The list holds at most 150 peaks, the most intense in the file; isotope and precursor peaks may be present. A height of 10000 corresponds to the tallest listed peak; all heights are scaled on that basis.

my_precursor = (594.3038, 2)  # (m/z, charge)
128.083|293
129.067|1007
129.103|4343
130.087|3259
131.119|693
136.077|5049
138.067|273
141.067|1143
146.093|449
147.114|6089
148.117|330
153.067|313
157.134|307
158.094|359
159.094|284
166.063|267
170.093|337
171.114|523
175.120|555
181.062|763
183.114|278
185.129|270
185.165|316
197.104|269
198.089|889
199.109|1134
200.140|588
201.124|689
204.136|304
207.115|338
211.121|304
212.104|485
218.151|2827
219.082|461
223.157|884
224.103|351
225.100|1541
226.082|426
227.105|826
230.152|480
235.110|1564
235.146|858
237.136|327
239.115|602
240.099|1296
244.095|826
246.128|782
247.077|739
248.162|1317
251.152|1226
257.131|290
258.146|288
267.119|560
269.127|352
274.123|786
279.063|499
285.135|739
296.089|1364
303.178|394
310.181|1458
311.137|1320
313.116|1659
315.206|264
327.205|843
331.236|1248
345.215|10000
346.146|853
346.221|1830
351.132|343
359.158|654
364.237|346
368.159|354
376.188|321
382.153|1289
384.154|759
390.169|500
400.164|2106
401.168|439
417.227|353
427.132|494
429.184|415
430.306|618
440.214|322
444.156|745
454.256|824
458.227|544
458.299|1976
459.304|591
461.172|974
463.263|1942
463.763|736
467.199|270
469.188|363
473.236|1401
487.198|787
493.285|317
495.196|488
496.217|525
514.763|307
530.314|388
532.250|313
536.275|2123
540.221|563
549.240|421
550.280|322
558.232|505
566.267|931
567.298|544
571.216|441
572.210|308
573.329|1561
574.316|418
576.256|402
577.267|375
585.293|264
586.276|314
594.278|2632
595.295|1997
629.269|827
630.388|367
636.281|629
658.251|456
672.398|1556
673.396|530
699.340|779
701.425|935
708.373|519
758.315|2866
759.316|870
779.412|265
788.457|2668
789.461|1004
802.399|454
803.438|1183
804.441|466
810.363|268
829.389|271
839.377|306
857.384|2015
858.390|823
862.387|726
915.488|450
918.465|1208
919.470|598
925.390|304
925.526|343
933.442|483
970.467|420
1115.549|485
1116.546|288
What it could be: {"DFHSAAEVLAK": "fairly high, 90%"}
Modifications: none
Mass error: -4.4 ppm
Share of listed intensity explained: 33%
Measured neutral mass: 1186.593 Da
What each peak is: y1 at 147.114 | y2 at 218.151 | y3 at 331.236 | y4 at 430.306 | y6 at 630.388 | y7 at 701.425 | y8 at 788.457 | y9(2+) at 463.263 | b3 at 400.164 | b4 at 487.198 | b5 at 558.232 | b6 at 629.269 | b7 at 758.315 | b8 at 857.384 | b9 at 970.467 | y1-H2O at 129.103 | y1-NH3 at 130.087 | y2-H2O at 200.140 | y2-NH3 at 201.124 | y9-H2O(2+) at 454.256 | b3-H2O at 382.153 | b4-H2O at 469.188 | b5-H2O at 540.221 | b8-H2O at 839.377 | a2 at 235.110 | a8 at 829.389 | internal-SAAE at 359.158 | y1 13C at 148.117 | b3 13C at 401.168 | y9(2+) 13C at 463.763 | b7 13C at 759.316 | y8 13C at 789.461 | b8 13C at 858.390

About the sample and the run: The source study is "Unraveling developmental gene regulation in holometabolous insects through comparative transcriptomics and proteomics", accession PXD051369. Sample origin: Bombyx mori. Experimental condition: material: whole animal; time: egg, freshly laid (white); stage: egg. Enzymatic digestion was performed using trypsin. Note that the data were acquired on Orbitrap Exploris 480 with HCD fragmentation.